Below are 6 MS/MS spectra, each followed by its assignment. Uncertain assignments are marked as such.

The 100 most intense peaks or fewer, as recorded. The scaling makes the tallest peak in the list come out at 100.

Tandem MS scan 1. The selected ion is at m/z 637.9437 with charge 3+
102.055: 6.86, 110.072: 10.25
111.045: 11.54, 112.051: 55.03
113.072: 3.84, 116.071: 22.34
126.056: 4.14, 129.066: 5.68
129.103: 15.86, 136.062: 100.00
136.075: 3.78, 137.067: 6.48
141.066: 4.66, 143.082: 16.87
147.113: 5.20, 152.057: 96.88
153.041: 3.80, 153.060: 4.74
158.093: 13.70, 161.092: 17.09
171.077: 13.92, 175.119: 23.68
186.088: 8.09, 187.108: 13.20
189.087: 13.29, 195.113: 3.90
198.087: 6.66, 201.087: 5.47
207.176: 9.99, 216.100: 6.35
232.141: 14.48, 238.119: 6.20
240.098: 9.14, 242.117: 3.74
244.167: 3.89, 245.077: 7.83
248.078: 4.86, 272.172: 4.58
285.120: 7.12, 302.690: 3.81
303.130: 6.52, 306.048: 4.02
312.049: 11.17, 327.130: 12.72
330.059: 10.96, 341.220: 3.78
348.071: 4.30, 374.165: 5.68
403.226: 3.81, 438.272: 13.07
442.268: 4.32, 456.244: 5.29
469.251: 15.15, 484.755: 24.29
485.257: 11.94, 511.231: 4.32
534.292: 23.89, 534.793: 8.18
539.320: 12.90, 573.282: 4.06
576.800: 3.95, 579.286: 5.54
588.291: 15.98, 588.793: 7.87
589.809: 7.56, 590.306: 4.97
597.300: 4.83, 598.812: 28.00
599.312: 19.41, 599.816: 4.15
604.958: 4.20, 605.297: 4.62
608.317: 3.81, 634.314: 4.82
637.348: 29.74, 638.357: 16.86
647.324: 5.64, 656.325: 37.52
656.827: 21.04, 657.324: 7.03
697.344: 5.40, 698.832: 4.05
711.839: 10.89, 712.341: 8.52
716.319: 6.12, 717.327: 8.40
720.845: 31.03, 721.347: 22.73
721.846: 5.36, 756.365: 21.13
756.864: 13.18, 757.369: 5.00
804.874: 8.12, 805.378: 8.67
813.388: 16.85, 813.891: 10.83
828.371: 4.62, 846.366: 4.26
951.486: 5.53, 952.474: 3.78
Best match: not identified

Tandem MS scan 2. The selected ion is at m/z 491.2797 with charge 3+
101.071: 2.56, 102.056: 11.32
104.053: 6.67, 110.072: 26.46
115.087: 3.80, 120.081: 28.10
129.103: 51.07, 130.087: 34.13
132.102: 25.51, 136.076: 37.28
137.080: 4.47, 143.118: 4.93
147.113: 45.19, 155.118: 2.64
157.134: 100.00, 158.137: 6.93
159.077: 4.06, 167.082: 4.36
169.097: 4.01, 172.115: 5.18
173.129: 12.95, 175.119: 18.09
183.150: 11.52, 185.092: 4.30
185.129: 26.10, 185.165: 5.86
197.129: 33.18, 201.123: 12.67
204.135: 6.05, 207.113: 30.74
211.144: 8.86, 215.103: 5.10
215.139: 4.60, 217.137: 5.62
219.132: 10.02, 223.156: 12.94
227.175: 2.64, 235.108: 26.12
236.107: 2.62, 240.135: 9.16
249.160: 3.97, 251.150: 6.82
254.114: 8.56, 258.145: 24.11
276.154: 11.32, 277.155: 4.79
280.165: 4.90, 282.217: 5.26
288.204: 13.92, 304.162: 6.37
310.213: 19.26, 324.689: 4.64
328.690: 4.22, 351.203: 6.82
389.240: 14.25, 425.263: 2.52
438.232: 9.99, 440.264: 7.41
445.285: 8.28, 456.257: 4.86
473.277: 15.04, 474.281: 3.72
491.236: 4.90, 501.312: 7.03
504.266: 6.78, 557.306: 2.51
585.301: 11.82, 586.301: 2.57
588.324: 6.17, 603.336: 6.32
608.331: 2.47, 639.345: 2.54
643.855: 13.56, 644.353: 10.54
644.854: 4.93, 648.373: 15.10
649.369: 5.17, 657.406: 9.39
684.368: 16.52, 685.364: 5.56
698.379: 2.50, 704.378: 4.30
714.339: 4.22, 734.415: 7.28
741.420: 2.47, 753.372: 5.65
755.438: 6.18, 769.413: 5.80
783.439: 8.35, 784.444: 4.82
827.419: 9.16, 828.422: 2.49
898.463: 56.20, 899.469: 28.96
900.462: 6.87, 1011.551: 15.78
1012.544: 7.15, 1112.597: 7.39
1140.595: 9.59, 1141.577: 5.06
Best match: unknown

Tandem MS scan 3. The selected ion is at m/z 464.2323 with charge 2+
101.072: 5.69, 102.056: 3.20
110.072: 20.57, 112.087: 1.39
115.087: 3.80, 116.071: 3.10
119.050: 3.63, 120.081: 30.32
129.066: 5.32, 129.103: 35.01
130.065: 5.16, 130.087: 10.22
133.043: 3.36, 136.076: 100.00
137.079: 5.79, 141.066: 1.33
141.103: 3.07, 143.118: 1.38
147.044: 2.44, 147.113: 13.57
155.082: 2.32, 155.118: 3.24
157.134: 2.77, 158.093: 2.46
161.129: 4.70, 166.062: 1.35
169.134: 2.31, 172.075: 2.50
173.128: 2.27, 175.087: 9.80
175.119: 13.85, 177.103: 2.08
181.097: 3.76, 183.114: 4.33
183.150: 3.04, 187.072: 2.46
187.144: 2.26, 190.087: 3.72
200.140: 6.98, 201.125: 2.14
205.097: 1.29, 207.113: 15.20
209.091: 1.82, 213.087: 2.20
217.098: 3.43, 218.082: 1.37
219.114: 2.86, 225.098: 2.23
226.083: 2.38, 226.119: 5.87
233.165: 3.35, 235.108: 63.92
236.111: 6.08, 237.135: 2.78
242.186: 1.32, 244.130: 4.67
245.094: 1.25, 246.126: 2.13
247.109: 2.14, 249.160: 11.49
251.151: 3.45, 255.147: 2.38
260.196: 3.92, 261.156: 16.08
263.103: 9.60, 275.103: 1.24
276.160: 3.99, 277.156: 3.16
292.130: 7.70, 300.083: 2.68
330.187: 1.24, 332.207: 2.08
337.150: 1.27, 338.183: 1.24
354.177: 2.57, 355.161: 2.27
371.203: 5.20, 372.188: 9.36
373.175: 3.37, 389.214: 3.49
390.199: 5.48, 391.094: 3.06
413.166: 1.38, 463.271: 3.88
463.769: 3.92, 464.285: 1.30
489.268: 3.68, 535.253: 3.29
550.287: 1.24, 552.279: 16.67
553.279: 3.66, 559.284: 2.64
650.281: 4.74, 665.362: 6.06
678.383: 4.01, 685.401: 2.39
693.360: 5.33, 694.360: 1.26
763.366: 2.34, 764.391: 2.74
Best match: DFIYQNK, 90%
Labelled peaks: Q immonium 101.072, F immonium 120.081, y1-H2O 129.103, y1-NH3 130.087, Y immonium 136.076, Y immonium M+1 137.079, y1 147.113, a2 235.108, a2 M+1 236.111, y2-NH3 244.130, b2-H2O 245.094, int. IY-CO 249.160, y2 261.156, b2 263.103, int. IY 277.156, int. YQ 292.130, y3-H2O 371.203, y3-NH3 372.188, y3 389.214, y4-NH3 535.253, y4 552.279, y4 M+1 553.279, b5-NH3 650.281, y5 665.362

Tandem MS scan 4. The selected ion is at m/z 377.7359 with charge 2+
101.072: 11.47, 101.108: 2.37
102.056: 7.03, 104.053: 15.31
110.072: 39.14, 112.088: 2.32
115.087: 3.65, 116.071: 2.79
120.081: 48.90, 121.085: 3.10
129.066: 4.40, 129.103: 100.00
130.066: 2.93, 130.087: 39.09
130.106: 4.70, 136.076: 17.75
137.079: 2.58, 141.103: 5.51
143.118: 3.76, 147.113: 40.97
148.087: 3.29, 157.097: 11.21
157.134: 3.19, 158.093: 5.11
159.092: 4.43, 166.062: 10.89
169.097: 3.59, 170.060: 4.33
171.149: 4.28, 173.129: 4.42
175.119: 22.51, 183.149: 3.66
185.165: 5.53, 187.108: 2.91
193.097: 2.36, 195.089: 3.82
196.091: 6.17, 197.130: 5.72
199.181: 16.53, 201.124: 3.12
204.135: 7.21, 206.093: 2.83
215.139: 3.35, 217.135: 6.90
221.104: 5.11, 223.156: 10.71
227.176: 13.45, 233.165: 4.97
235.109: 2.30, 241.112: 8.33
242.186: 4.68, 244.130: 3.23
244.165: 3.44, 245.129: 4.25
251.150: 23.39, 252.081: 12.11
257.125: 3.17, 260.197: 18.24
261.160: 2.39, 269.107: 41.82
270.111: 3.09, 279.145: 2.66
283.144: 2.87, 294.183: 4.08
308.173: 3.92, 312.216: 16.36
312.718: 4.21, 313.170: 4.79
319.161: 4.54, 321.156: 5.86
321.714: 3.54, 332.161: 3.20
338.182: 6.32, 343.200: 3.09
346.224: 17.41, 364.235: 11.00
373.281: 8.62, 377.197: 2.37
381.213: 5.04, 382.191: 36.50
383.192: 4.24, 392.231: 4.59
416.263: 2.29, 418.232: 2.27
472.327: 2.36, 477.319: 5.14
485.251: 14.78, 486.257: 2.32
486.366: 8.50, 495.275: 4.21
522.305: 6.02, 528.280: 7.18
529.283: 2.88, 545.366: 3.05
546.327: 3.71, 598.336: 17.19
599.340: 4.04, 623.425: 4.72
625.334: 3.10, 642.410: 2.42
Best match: no peptide assigned

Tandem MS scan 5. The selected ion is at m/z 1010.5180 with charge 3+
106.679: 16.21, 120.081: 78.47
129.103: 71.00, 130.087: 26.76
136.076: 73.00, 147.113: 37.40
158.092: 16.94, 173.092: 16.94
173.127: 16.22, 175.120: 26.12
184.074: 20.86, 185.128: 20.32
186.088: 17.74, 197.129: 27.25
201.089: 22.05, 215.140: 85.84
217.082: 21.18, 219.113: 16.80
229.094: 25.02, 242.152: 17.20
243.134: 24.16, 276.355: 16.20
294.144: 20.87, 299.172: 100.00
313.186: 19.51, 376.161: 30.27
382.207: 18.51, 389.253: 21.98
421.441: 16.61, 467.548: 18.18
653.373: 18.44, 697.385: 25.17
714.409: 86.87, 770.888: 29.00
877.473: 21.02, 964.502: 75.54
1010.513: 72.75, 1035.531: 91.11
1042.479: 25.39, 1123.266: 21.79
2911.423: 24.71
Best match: NNFLASFALGWC[+57.0215]VTTAAGIASYPLDTIR, 90%
Labelled peaks: F immonium 120.081, Y immonium 136.076, y1-NH3 158.092, int. TA 173.092, y1 175.120, int. LA 185.128, int. TI-H2O 197.129, int. TI 215.140, int. DT 217.082, int. FA 219.113, b2 229.094, int. ALG 242.152, int. AAGI 313.186, b3 376.161, y3 389.253, y6-NH3 697.385, y6 714.409, y7 877.473, y8 964.502, prec^3 1010.513, b10 1035.531

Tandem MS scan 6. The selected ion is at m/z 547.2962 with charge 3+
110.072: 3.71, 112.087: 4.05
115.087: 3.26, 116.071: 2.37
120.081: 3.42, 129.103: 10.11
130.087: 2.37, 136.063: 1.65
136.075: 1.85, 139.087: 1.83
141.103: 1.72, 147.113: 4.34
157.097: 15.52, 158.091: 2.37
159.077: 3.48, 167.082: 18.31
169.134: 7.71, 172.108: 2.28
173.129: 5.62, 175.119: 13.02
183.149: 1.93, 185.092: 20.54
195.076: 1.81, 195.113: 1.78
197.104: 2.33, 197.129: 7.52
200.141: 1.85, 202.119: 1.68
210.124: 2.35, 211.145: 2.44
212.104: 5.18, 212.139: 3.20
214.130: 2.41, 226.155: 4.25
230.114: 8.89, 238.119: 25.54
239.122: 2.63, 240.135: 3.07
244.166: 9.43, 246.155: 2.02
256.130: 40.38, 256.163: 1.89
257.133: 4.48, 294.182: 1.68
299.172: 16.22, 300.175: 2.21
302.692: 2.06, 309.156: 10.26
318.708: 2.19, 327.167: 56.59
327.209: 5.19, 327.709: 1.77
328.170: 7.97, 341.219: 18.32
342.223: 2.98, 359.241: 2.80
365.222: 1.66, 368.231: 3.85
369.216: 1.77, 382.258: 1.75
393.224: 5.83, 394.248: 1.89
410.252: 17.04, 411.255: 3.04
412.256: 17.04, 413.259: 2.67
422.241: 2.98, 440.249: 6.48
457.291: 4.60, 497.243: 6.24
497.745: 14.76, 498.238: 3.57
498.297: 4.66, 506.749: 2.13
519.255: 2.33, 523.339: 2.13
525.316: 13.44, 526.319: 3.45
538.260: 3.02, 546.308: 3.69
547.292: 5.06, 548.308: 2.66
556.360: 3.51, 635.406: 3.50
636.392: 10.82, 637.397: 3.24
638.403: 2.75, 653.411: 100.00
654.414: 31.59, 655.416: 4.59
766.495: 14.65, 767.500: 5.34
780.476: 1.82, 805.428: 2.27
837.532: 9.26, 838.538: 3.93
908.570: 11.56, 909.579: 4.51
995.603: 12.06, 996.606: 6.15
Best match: SALAHLARS[+79.9663]GLAPAPK, 45% / anything else, 55%
Labelled peaks: H immonium 110.072, R-NH3 immonium 112.087, y1-H2O 129.103, y1-NH3 130.087, y1 147.113, b2 159.077, y2-H2O 226.155, int. APA 240.135, y2 244.166, y7^2 327.209, y7^2 M+1 327.709, int. ALAH 393.224, y4-H2O 394.248, y4 412.256, y4 M+1 413.259, y7 653.411, y7 M+1 654.414, y7 M+2 655.416

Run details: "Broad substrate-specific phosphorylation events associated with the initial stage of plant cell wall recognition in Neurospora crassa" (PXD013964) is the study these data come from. Organism of origin: Neurospora crassa. Peptides were produced with trypsin as the protease. What were the spectra measured on? Q Exactive.